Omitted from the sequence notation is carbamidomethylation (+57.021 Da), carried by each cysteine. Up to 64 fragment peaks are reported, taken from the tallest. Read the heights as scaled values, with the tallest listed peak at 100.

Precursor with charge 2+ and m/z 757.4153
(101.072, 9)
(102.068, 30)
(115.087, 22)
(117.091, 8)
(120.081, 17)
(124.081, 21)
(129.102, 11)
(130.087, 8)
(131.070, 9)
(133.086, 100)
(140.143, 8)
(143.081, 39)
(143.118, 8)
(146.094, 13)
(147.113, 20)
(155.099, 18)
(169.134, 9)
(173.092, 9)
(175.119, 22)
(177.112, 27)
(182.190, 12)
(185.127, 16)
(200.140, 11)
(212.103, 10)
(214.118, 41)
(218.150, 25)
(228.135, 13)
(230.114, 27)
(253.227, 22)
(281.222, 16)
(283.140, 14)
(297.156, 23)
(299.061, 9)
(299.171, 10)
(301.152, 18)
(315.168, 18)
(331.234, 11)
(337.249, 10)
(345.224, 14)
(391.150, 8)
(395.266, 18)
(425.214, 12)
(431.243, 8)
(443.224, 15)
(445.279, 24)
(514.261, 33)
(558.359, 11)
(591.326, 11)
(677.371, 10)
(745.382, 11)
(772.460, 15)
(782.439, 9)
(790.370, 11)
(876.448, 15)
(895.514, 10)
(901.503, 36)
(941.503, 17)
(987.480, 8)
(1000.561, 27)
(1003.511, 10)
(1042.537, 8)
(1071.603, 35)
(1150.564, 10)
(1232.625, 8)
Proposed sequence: [Carbamyl]-VATQAVEDVLNIAK
Probability: 0.99
Mods: carbamylation on the N-terminus
Elemental formula: C65H112N18O23
Mass error: +0.8 ppm
Intensity explained: 46%
Bond coverage: 12 of 13
Source protein: NAD kinase 2, mitochondrial (NADK2, Q4G0N4)
Protein positions: 326-339
Protein's organism: Homo sapiens
Observed mass: 1512.816 Da
Order taken from the database: D8-V9
Peak labels: y_1 at 147.113, y_2 at 218.150, y_3 at 331.234, y_4 at 445.279, y_5 at 558.359, y_7 at 772.460, y_8 at 901.503, y_9 at 1000.561, y_10 at 1071.603, b_1 at 143.081, b_2 at 214.118, b_3 at 315.168, b_4 at 443.224, b_5 at 514.261, y_1-H2O at 129.102, y_1-NH3 at 130.087, y_2-H2O at 200.140, y_11-H2O^2 at 591.326, y_13-H2O^2 at 677.371, b_3-H2O at 297.156, b_4-H2O at 425.214, a_1 at 115.087, int(ATQ-H2O) at 283.140, int(QAV) at 299.171, int(ATQ) at 301.152, imm. Q at 101.072

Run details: The analysed material came from Homo sapiens. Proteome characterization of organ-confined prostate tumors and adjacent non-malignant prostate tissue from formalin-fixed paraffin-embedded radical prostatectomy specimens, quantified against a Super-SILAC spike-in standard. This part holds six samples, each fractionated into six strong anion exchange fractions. Proteolysis was carried out with trypsin. Fragmentation used: HCD.